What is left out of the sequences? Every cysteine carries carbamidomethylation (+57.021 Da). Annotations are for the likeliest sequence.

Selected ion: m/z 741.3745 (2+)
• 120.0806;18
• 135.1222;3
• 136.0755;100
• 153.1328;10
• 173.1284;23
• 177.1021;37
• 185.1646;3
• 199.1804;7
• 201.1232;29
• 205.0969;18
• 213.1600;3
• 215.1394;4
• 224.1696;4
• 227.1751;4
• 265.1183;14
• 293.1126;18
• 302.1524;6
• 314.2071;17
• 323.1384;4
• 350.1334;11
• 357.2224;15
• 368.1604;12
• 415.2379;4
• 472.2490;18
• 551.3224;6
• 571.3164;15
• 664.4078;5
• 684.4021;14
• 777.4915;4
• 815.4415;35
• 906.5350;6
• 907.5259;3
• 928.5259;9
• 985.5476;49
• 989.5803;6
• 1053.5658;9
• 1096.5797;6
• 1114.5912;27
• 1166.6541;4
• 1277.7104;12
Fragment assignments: 153.1328 y1 +K[+6.0201], 357.2224 y3 +GF, 472.2490 y4 +D, 571.3164 y5 +V, 684.4021 y6 +L, 815.4415 y7 +M, 928.5259 y8 +I, 985.5476 y9 +G, 1114.5912 y10 +E, 205.0969 b2 +GF, 368.1604 b3 +Y, 135.1222 y1-H2O, 1096.5797 y10-H2O, 177.1021 a2, 185.1646 int. LV-CO, 213.1600 int. LV, 265.1183 int. YE-CO, 293.1126 int. YE, 302.1524 int. GIM, 350.1334 int. YEG, 415.2379 int. GIML, 120.0806 imm(F), 136.0755 imm(Y)
Interpretation: GFYEGIMLVDGFK[+6.0201] (confidence 99%)
PTMs: a heavy SILAC label on K13 | Molecular formula: C64[13C]6H102N14O19S | Calculated monoisotopic mass: 1480.7368 Da | Precursor neutral mass: 1480.734 Da

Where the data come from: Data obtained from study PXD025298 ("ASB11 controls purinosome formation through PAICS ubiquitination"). The sample under study is from Homo sapiens. Digestion enzyme: trypsin. Fragmentation: HCD.